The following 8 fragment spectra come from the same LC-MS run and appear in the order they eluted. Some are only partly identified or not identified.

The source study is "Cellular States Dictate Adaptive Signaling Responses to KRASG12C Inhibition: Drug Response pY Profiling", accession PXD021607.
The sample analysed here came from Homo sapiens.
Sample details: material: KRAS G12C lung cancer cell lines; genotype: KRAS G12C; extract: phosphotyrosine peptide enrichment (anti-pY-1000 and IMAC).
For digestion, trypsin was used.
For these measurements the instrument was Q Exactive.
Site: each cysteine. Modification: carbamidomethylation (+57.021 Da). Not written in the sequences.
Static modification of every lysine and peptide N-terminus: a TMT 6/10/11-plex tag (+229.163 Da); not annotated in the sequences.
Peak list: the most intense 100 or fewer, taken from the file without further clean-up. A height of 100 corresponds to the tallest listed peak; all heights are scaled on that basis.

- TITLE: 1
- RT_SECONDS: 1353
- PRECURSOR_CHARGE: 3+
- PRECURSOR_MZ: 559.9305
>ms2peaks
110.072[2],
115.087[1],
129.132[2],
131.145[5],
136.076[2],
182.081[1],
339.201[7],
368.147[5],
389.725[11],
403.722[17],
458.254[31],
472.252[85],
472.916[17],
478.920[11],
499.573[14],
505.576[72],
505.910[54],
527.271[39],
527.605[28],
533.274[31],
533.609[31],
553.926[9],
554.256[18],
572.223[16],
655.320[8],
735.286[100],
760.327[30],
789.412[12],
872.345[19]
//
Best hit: GAYREHPY[Phospho]GRY
Probability correct: 70%
Other contenders: GAYREHPYGRY[Phospho], probability 20%
Observed mass: 1676.770 Da
Ion assignments (first sequence):
y1: 182.081
y5: 735.286
y5 2+: 368.147
y6: 872.345
b4 2+: 339.201
b5 2+: 403.722
b6 2+: 472.252
b5-NH3: 789.412
precursor-H3PO4 3+: 527.271
precursor-H2O 3+: 553.926
precursor-NH3 3+: 554.256
H immonium: 110.072
Y immonium: 136.076
tag reporter: 129.132
tag reporter: 131.145
precursor-H3PO4 3+ M+1: 527.605

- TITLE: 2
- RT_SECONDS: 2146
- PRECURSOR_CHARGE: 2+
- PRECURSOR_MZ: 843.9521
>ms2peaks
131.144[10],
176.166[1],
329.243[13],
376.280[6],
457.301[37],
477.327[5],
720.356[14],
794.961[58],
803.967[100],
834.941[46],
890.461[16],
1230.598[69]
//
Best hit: VQPNEAVY[Phospho]TK
Probability correct: 99%
Mass error: +6.0 ppm
Observed mass: 1685.890 Da
Ion assignments:
y1: 376.280
y2: 477.327
y3: 720.356
y5: 890.461
y8: 1230.598
b1: 329.243
b2: 457.301
precursor-H3PO4 2+: 794.961
precursor-H2O 2+: 834.941
tag reporter: 131.144

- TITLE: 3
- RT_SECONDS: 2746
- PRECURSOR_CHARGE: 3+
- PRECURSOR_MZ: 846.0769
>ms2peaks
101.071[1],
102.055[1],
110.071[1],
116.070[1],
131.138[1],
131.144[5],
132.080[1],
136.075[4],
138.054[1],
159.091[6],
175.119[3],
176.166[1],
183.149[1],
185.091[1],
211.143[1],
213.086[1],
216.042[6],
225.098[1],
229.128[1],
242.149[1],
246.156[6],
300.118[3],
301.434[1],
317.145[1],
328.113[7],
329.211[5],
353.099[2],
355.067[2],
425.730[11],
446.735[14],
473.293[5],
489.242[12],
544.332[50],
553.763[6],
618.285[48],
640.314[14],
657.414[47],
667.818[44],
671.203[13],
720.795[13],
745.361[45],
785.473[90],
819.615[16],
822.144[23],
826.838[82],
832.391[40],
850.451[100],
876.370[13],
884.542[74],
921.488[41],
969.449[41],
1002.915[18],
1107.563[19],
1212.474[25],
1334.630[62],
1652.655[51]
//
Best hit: ATAAIQVPDDIY[Phospho]HSPSWEAR
Probability correct: 99%
Mass error: +3.6 ppm
Observed mass: 2535.209 Da
Ion assignments:
y1: 175.119
y2: 246.156
y6: 745.361
y7: 832.391
y8: 969.449
y9: 1212.474
y11 2+: 720.795
y13: 1652.655
y13 2+: 826.838
y14 2+: 876.370
b3: 473.293
b4: 544.332
b5: 657.414
b6: 785.473
b7: 884.542
y2-NH3: 229.128
internal-SP: 185.091
internal-PD: 213.086
internal-HS: 225.098
internal-IQ: 242.149
internal-PDD: 328.113
Q immonium: 101.071
E immonium: 102.055
H immonium: 110.071
Y immonium: 136.075
W immonium: 159.091
Y(ph) immonium: 216.042
tag reporter: 131.138
tag reporter: 131.144

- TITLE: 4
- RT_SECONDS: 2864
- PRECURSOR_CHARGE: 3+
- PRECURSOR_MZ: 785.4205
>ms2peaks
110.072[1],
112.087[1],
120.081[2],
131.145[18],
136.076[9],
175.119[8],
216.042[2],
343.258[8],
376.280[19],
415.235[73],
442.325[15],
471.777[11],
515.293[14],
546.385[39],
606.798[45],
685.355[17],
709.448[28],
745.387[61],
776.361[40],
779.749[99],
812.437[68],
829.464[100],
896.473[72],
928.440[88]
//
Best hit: LVY[Phospho]ENINGLSIPSASGVRR
Probability correct: 90%
Mass error: +1.6 ppm
Observed mass: 2353.240 Da
Ion assignments:
y1: 175.119
y8: 829.464
y8 2+: 415.235
y9 2+: 471.777
y10 2+: 515.293
b1: 343.258
b2: 442.325
b3: 685.355
b5: 928.440
y8-NH3: 812.437
precursor-NH3 3+: 779.749
R-NH3 immonium: 112.087
Y immonium: 136.076
Y(ph) immonium: 216.042
tag reporter: 131.145

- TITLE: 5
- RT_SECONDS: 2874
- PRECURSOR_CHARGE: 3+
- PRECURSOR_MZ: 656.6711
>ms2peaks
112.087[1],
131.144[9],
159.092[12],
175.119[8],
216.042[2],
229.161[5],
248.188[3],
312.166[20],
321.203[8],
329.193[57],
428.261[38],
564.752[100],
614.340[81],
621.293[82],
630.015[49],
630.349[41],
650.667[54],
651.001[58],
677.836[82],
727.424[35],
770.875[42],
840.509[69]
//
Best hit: ARPSEY[Phospho]DLLWVPGR
Probability correct: 99%
Mass error: +2.3 ppm
Observed mass: 1966.991 Da
Ion assignments:
y1: 175.119
y3: 329.193
y4: 428.261
y5: 614.340
y6: 727.424
y7: 840.509
b2 2+: 229.161
b4 2+: 321.203
b7 2+: 564.752
b8 2+: 621.293
b9 2+: 677.836
b10 2+: 770.875
y3-NH3: 312.166
precursor-H2O 3+: 650.667
R-NH3 immonium: 112.087
W immonium: 159.092
Y(ph) immonium: 216.042
tag reporter: 131.144
precursor-H2O 3+ M+1: 651.001

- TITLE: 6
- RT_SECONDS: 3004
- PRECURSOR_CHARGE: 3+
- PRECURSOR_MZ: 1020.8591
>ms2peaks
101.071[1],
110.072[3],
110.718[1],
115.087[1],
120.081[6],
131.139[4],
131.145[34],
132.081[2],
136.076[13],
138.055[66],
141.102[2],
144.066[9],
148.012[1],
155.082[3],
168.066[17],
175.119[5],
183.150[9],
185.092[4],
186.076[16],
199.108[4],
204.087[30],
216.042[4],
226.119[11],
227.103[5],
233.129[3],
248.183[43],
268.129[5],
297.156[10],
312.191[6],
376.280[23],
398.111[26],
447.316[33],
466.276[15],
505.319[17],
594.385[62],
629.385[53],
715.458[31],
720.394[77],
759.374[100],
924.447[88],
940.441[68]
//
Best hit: not identified
Observed mass: 3059.555 Da

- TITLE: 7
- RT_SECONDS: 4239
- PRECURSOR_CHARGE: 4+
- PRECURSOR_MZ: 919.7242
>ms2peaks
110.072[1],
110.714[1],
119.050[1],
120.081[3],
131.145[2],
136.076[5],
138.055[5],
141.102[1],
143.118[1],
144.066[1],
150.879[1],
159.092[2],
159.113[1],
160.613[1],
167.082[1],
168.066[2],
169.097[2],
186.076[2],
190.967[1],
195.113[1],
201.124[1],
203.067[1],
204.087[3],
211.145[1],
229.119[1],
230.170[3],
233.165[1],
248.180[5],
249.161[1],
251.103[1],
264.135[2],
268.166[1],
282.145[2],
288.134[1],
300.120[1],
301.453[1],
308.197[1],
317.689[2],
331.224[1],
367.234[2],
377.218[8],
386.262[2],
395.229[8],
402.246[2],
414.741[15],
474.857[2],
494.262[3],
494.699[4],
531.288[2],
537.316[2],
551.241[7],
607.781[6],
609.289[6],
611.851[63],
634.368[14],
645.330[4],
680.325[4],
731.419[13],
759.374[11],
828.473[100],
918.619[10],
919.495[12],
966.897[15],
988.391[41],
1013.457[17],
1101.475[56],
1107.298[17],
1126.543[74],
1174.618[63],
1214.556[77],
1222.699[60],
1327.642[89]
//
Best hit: TPS[Phospho]DYDLLIPPLGEDAFDALPPSLPPPPPPAR at M+1
Probability correct: 90%
Observed mass: 3674.868 Da (M+1 peak)
Ion assignments:
y5: 537.316
y6: 634.368
y6 2+: 317.689
y7: 731.419
y8: 828.473
y8 2+: 414.741
y12: 1222.699
y12 2+: 611.851
y23 2+: 1174.618
b6: 988.391
b7: 1101.475
b8: 1214.556
b9: 1327.642
internal-PA-CO: 141.102
internal-PA: 169.097
internal-PP: 195.113
internal-SL: 201.124
internal-IP: 211.145
internal-DL: 229.119
internal-PPS-H2O: 264.135
internal-PLG: 268.166
internal-PPS: 282.145
internal-IPP: 308.197
internal-LPPS: 395.229
internal-PPLGE: 494.262
internal-PPLGED: 609.289
F immonium: 120.081
Y immonium: 136.076
cleaved tag: 230.170
tag reporter: 131.145

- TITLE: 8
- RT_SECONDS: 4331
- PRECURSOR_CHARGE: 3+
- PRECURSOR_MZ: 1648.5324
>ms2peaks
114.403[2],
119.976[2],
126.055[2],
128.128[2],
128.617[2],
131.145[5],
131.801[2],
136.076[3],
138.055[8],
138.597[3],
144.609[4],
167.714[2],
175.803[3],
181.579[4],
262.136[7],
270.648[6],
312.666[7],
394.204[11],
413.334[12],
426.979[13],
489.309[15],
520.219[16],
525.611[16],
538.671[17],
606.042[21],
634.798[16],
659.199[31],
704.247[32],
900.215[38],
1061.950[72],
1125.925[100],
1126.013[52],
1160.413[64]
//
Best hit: unassigned
Observed mass: 4942.575 Da